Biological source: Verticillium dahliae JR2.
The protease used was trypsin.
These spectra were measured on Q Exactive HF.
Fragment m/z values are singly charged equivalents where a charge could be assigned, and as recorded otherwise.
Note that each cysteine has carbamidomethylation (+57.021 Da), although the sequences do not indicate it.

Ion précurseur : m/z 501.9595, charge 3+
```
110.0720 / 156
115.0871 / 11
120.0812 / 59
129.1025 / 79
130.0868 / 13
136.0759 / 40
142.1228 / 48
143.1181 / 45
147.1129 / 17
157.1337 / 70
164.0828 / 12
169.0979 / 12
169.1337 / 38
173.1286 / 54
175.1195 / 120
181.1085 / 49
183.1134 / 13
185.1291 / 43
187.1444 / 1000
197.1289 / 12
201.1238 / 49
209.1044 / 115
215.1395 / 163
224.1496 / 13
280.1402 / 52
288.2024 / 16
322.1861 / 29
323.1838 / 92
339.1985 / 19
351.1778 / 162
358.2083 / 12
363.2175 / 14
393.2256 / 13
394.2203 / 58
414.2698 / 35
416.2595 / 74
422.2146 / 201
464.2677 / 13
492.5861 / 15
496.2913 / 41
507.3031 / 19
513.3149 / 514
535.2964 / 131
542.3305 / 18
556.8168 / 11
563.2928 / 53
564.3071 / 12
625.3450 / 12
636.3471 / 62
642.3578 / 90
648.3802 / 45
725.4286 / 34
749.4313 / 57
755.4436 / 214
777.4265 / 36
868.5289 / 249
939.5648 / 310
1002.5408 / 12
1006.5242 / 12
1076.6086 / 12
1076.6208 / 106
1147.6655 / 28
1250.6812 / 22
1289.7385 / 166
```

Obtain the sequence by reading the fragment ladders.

The precursor sits at m/z 501.9595 with charge 3+, so the neutral mass is 1502.857 Da.

y series, read from the C-terminus, starting from water plus a proton (19.018):
y1 175.1195: +156.1017 = R
y2 288.2024: +113.0829 = L/I
y 416.2595: +128.0571 = a gap (could be Q, or A + G, in either order)
y 513.3149: +97.0554 = P
y 642.3578: +129.0429 = E
y 755.4436: +113.0858 = L/I
y 868.5289: +113.0853 = L/I
y 939.5648: +71.0359 = A
y 1076.6208: +137.0560 = H
y 1147.6655: +71.0447 = A
y 1289.7385: +142.0730 = maybe A + A
Mass difference, last y ion to MH+: 214.13 = a gap (could be L/I + T, in either order)

Beginning at a proton (1.007), read the b ions from the N-terminus:
b2 215.1395: +214.1322 = a gap (could be L/I + T, in either order)
b 636.3471: +421.2076 = a gap (residues unknown)
b 749.4313: +113.0842 = L/I

Putting the steps together: <gap 214.1322><gap 142.0730>AHALLEP<gap 128.0571>LR. This is not a full sequence. L is written for L/I.

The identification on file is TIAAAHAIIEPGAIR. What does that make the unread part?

TI accounts for the 214.1322 gap (calc. 214.132).
AA accounts for the 142.0730 gap (calc. 142.074).
GA accounts for the 128.0571 gap (calc. 128.059).
The peptide's calculated mass is 1502.857 Da.

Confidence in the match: 99%
Assigned peaks: 175.1195 = y1 | 288.2024 = y2 | 416.2595 = y4 | 513.3149 = y5 | 642.3578 = y6 | 755.4436 = y7 | 868.5289 = y8 | 939.5648 = y9 | 1076.6208 = y10 | 1147.6655 = y11 | 1289.7385 = y13 | 215.1395 = b2 | 636.3471 = b7 | 749.4313 = b8 | 197.1289 = b2-H2O | 187.1444 = a2 | 157.1337 = int. IA-CO | 181.1085 = int. AH-CO | 185.1291 = int. IA | 209.1044 = int. AH | 280.1402 = int. AAH | 322.1861 = int. HAI | 351.1778 = int. AAAH | 393.2256 = int. AHAI | 110.0720 = imm. H